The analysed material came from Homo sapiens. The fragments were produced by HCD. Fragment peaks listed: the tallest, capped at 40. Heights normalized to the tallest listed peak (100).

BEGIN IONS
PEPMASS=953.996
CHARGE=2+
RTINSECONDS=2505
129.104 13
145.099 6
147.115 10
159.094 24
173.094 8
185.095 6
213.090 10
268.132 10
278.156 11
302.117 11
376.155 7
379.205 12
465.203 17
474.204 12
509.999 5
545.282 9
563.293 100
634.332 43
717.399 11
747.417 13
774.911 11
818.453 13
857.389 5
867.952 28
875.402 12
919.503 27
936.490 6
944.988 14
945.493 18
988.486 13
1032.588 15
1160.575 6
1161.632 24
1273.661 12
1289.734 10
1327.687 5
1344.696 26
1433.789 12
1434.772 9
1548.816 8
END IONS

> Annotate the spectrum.
147.115 y1
278.156 y2
379.205 y3
563.293 y5
634.332 y6
747.417 y7
818.453 y8
919.503 y9
1032.588 y10
1161.632 y11
1289.734 y12
545.282 b9++
1160.575 b10
1273.661 b11
1344.696 b12
129.104 y1-H2O
1327.687 b12-NH3
944.988 p-H2O++
945.493 p-NH3++
145.099 internal TA-CO
173.094 internal TA
185.095 internal PS

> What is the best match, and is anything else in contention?
ADRM(ox)QKEITALAPSTMK 0.99

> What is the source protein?
Actin, cytoplasmic 2 (ACTG1, P63261), residues 310 to 326; number of other genes with the same peptide: 5.

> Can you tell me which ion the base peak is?
The peak at m/z 563.293 is y5: the last 5 residues (PSTMK), charge 1+.